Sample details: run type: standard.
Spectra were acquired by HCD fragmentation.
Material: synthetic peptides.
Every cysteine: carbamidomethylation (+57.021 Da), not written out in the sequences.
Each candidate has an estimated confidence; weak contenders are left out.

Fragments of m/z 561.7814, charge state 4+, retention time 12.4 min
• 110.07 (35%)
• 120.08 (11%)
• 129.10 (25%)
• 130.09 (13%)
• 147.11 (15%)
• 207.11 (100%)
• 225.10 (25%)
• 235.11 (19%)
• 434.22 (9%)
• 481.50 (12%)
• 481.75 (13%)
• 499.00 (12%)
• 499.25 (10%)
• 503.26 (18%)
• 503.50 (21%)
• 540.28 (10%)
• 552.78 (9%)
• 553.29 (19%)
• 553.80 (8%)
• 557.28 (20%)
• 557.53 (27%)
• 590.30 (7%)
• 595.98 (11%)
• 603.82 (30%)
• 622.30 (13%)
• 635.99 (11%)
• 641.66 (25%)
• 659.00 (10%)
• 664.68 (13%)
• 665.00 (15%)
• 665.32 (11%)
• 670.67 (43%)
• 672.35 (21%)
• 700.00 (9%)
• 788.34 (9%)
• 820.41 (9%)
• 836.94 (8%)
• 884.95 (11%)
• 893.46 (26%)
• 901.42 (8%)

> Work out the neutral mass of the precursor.
2243.096 Da, which is the difference m/z − 1.00728 multiplied by 4.

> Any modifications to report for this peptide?
None to report.

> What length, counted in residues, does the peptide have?
Length: 19 residues.

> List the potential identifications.
SFSHNTNLHTHQRIHTGEK (almost certain, 99%)

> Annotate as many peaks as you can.
  110.07 Imm-H
  120.08 Imm-F
  129.10 y1-H2O+
  130.09 y1-NH3+
  147.11 y1+
  207.11 a2+
  225.10 int. SH
  235.11 b2+
  434.22 y4+
  481.50 y16++++
  481.75 y16++++ iso1
  503.26 y17++++
  503.50 y17++++ iso1
  553.29 y9++
  557.28 p-H2O++++
  557.53 p-NH3++++
  595.98 y15+++
  603.82 y10++
  641.66 y16+++
  670.67 y17+++
  672.35 y11++
  700.00 b18+++
  788.34 b7+
  884.95 y15-NH3++
  893.46 y15++
  901.42 b8+